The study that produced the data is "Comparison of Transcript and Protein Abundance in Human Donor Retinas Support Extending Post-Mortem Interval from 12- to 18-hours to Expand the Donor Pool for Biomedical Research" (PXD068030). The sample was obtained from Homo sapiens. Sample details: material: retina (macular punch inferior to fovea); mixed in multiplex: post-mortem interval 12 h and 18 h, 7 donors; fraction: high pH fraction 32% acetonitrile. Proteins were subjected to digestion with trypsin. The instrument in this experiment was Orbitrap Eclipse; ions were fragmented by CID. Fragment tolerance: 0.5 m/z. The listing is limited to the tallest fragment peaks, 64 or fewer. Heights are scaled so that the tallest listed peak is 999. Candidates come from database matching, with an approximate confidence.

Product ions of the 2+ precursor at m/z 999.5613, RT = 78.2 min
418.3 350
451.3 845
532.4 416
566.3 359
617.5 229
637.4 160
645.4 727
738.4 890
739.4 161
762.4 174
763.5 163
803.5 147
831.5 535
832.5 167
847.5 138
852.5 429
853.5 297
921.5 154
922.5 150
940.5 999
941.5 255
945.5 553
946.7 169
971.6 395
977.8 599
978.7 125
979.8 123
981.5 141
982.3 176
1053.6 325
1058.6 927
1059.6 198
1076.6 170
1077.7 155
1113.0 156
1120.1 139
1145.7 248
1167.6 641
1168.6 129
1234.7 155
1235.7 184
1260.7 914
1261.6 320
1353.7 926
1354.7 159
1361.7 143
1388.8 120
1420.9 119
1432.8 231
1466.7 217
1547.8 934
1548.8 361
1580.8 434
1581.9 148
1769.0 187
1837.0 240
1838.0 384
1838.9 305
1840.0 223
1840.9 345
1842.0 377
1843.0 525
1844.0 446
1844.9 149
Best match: [TMTpro]-LNIWNISDTADK[TMTpro]
Est. probability: 99%
Close rivals: none close
Molecular formula: C77[13C]14H146N18[15N]4O27; Monoisotopic mass: 1997.1079 Da; Explained intensity: 67%; From protein: WD repeat-containing protein 7 (WDR7, Q9Y4E6); Protein positions: 353-364; Species: Homo sapiens
Fragment ions:
418.3 350 b1
451.3 845 y1
532.4 416 b2
566.3 359 y2
617.5 229 a3
637.4 160 y3
645.4 727 b3
738.4 890 y4
739.4 161 y4 isotope
762.4 174 n/a
763.5 163 n/a
803.5 147 a4
831.5 535 b4
832.5 167 b4 isotope
847.5 138 n/a
852.5 429 n/a
853.5 297 y5
921.5 154 n/a
922.5 150 n/a
940.5 999 y6
941.5 255 y6 isotope
945.5 553 b5
946.7 169 b5 isotope
971.6 395 n/a
977.8 599 n/a
978.7 125 n/a
979.8 123 n/a
981.5 141 n/a
982.3 176 n/a
1053.6 325 y7
1058.6 927 b6
1059.6 198 b6 isotope
1076.6 170 n/a
1077.7 155 n/a
1113.0 156 n/a
1120.1 139 n/a
1145.7 248 b7
1167.6 641 y8
1168.6 129 y8 isotope
1234.7 155 n/a
1235.7 184 n/a
1260.7 914 b8
1261.6 320 b8 isotope
1353.7 926 y9
1354.7 159 y9 isotope
1361.7 143 b9
1388.8 120 n/a
1420.9 119 n/a
1432.8 231 b10
1466.7 217 y10
1547.8 934 b11
1548.8 361 b11 isotope
1580.8 434 y11
1581.9 148 y11 isotope
1769.0 187 n/a
1837.0 240 n/a
1838.0 384 n/a
1838.9 305 n/a
1840.0 223 n/a
1840.9 345 n/a
1842.0 377 n/a
1843.0 525 n/a
1844.0 446 n/a
1844.9 149 n/a